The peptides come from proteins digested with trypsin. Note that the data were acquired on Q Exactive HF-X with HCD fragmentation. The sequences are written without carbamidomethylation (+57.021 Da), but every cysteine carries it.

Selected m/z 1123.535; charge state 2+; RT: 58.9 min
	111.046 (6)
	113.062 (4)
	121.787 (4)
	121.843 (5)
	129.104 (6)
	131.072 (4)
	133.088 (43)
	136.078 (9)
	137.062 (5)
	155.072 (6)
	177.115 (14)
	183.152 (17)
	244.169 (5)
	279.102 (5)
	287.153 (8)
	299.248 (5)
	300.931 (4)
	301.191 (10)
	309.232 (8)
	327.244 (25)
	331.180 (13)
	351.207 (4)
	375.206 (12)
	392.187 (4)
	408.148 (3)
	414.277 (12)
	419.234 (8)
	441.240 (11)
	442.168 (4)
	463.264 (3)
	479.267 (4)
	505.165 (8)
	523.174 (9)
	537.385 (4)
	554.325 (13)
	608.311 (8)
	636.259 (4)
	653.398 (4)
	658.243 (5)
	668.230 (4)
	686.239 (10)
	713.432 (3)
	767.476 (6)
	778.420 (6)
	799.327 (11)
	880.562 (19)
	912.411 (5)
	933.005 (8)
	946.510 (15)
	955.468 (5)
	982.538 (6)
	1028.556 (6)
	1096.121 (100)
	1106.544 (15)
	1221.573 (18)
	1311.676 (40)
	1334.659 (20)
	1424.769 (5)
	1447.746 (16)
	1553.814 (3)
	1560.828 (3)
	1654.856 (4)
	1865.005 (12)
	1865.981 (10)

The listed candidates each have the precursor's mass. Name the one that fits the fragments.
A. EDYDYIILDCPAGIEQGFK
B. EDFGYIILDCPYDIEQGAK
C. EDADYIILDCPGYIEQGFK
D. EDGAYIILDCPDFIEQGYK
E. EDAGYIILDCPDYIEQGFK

The answer is A. How many b and y ions match? 14 for A, 0 for B, 3 for C, 0 for D and 3 for E.

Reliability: 0.99
What each peak is:
| m/z | ion |
|---|---|
| 129.10 | y1-H2O |
| 136.08 | Imm-Y |
| 351.21 | y3 |
| 392.19 | int. DYI |
| 408.15 | b3 |
| 442.17 | int. YDY |
| 479.27 | y4 |
| 505.17 | b4-H2O |
| 523.17 | b4 |
| 608.31 | y5 |
| 658.24 | a5 |
| 668.23 | b5-H2O |
| 686.24 | b5 |
| 778.42 | y7 |
| 799.33 | b6 |
| 912.41 | b7 |
| 946.51 | y9 |
| 1106.54 | y10 |
| 1221.57 | y11 |
| 1334.66 | y12 |
| 1447.75 | y13 |
| 1560.83 | y14 |